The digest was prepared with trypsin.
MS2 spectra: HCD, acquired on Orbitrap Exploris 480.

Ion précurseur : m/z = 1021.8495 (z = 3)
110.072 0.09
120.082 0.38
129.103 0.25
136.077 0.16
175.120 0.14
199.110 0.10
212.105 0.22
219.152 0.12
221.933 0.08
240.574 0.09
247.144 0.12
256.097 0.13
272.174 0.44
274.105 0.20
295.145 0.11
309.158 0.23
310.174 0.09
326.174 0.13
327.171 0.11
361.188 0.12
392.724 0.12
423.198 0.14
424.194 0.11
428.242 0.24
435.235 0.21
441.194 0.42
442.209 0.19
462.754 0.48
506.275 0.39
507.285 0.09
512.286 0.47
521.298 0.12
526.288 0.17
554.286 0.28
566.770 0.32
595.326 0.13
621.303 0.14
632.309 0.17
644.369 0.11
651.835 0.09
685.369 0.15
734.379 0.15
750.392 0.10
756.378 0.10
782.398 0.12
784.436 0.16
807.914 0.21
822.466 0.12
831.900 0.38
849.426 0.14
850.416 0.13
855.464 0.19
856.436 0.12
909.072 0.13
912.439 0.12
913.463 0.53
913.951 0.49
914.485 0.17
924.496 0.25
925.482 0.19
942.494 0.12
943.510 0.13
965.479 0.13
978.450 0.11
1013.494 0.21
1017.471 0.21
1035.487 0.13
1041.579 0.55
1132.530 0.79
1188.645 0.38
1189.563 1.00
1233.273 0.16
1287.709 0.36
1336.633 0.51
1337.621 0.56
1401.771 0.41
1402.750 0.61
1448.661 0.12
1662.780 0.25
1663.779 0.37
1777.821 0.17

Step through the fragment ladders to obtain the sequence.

Precursor m/z = 1021.8495, charge = 3+, neutral mass = 3062.527 Da.

From the C-terminus, the y series, with water plus one proton (19.018) as its origin:
y1 175.120: +156.102 = R
y2 272.174: +97.054 = P
y3 435.235: +163.061 = Y
y4 506.275: +71.040 = A
y5 621.303: +115.028 = D
y6 734.379: +113.076 = L/I
y7 849.426: +115.047 = D
y8 978.450: +129.024 = E
y9 1035.487: +57.037 = G
y10 1132.530: +97.043 = P
y11 1189.563: +57.033 = G
y12 1336.633: +147.070 = F
y(n) 1662.780: +326.147 = an unassigned stretch
Remaining mass between the last y ion and MH+: 1400.75 = an unassigned stretch

b ladder from the N-terminus, baseline proton = 1.007:
b(n) 685.369: +684.362 = an unassigned stretch
b(n) 784.436: +99.067 = V
b(n) 855.464: +71.028 = A
b(n) 942.494: +87.030 = S
b(n) 1041.579: +99.085 = V
b(n) 1188.645: +147.066 = F
b(n) 1287.709: +99.064 = V
b(n) 1401.771: +114.062 = N

So far the sequence reads <gap 684.362>VASVFVN<gap 326.147>FGPGEDLDAYPR, with masses in place of the unread parts. L = Leu or Ile.

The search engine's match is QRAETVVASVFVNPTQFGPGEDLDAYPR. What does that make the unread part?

The gap of 684.362 is QRAETV, calculated 684.355.
The gap of 326.147 is PTQ, calculated 326.159.
Total: 3062.510 Da calculated, 3062.527 Da from the precursor.

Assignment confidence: 99%
Peak annotations: 1189.563 y11, 1132.530 y10, 1041.579 b10, 1336.633 y12, 462.754 b9-H2O++, 512.286 b10-H2O++, 272.174 y2, 1401.771 b13, 506.275 y4, 1188.645 b11, 120.082 F immonium, 831.900 y15++, 1663.779 y15 iso1, 1287.709 b12, 566.770 y10++, 1662.780 y15, 924.496 b9-H2O, 428.242 b8++, 309.158 int. PTQ-H2O, 212.105 int. NP, 1017.471 y9-H2O, 435.235 y3, 855.464 b8, 925.482 b9-NH3, 136.077 Y immonium, 784.436 b7, 685.369 b6, 734.379 y6, 621.303 y5, 849.426 y7, 175.120 y1, 1035.487 y9, 942.494 b9, 361.188 int. FVN, 521.298 b10++, 392.724 b7++, 247.144 int. VF, 219.152 int. VF-CO, 327.171 int. PTQ, 978.450 y8, 644.369 b12++, 199.110 int. PT